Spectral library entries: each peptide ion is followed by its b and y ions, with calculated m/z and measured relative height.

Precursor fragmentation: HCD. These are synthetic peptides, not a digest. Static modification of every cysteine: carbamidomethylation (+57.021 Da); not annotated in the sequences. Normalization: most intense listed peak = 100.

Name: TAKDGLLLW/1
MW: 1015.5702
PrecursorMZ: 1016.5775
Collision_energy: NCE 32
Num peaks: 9
205.097 4 y1
301.187 11 b3
318.181 12 y2
416.214 38 b4
473.235 21 b5
586.320 72 b6
699.404 100 b7
812.488 74 b8
844.493 16 y7

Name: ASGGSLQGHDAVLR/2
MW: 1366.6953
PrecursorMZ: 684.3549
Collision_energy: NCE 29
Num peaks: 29
159.076 4 b2
175.119 20 y1
273.119 5 b4
288.203 12 y2
360.151 9 b5
387.271 7 y3
448.241 6 y8++
458.309 27 y4
473.235 5 b6
504.783 16 y9++
548.299 13 y10++
573.336 21 y5
576.810 14 y11++
597.299 2 b13++
601.294 5 b7
605.320 47 y12++
648.836 35 y13++
658.315 3 b8
710.394 21 y6
767.416 100 y7
795.374 5 b9
895.474 55 y8
910.401 7 b10
1008.559 20 y9
1080.507 6 b12
1095.591 8 y10
1152.612 4 y11
1193.591 5 b13
1209.633 8 y12

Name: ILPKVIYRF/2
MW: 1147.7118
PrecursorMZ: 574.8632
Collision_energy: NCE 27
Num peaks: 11
166.086 2 y1
227.175 6 b2
413.253 3 y6++
461.779 100 y7++
485.251 2 y3
492.324 1 b8++
518.321 8 y8++
598.335 6 y4
697.403 15 y5
825.498 4 y6
922.551 29 y7

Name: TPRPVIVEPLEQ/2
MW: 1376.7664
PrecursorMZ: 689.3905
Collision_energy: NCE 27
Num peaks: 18
147.076 28 y1
276.119 12 y2
355.209 3 b3
382.245 2 b7++
389.203 1 y3
446.766 8 b8++
486.256 47 y4
495.293 18 b9++
551.330 3 b5
551.835 5 b10++
615.298 5 y5
616.356 10 b11++
664.414 10 b6
763.482 22 b7
892.525 100 b8
989.578 1 b9
1102.662 40 b10
1231.704 37 b11

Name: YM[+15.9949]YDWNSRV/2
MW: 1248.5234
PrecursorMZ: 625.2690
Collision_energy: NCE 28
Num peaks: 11
311.106 29 b2
361.219 5 y3
474.169 3 b3
475.262 10 y4
543.737 9 y8++
566.729 1 b8++
589.196 3 b4
661.342 24 y5
776.369 28 y6
939.432 100 y7
1086.467 8 y8

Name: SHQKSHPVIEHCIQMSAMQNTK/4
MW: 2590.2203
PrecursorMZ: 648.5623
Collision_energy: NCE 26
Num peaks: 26
147.113 19 y1
225.098 30 b2
353.175 11 b6++
451.236 11 b8++
480.898 56 b12+++
490.262 7 y4
518.593 37 b13+++
561.279 100 b14+++
604.959 22 b15+++
621.302 26 y5
629.636 26 y16+++
633.970 15 b16+++
640.828 22 b11++
656.296 7 y11++
692.340 22 y6
705.343 19 b6
720.844 22 b12++
777.386 37 b13++
779.372 59 y7
789.717 15 y20+++
841.415 11 b14++
845.889 7 y14++
910.412 41 y8
943.950 11 y16++
1038.471 33 y9
1151.555 7 y10

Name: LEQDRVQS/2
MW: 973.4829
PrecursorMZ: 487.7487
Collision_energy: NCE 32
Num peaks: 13
106.050 4 y1
234.108 3 y2
243.134 25 b2
321.664 2 b5++
366.685 2 y6++
371.193 1 b3
489.278 9 y4
604.305 22 y5
642.321 12 b5
732.363 100 y6
741.389 10 b6
861.406 42 y7
869.448 3 b7

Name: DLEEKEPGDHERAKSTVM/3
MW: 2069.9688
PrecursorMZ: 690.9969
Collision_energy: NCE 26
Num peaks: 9
229.118 40 b2
529.774 60 y9++
615.298 40 b5
664.325 100 y12++
728.846 40 y13++
744.341 40 b6
792.894 40 y14++
857.415 40 y15++
921.936 40 y16++

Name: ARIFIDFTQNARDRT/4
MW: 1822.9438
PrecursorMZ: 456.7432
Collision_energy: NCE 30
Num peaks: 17
120.066 7 y1
228.146 10 b2
276.167 11 y2
341.230 16 b3
366.691 5 y6++
370.188 2 y9+++
430.720 32 y7++
432.242 3 b7++
481.244 77 y8++
488.298 100 b4
495.248 3 y12+++
554.778 77 y9++
601.382 13 b5
612.292 96 y10++
668.834 7 y11++
716.409 27 b6
863.477 3 b7

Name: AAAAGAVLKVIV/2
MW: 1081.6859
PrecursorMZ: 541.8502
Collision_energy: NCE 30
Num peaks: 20
118.086 32 y1
143.081 61 b2
214.119 83 b3
231.170 30 y2
285.156 17 b4
342.177 18 b5
377.235 21 b9++
413.214 16 b6
458.334 19 y4
512.283 22 b7
571.418 18 y5
625.367 24 b8
670.486 15 y6
741.523 7 y7
753.462 24 b9
798.545 26 y8
852.530 100 b10
869.582 14 y9
940.619 12 y10
965.614 22 b11

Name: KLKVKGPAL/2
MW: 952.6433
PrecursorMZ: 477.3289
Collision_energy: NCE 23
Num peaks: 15
132.102 2 y1
242.186 25 b2
300.192 6 y3
356.739 8 y7++
357.213 16 y4
370.281 13 b3
376.263 7 b7++
411.782 58 b8++
413.281 21 y8++
485.308 19 y5
584.377 33 y6
597.445 17 b5
654.466 5 b6
712.472 100 y7
825.556 88 y8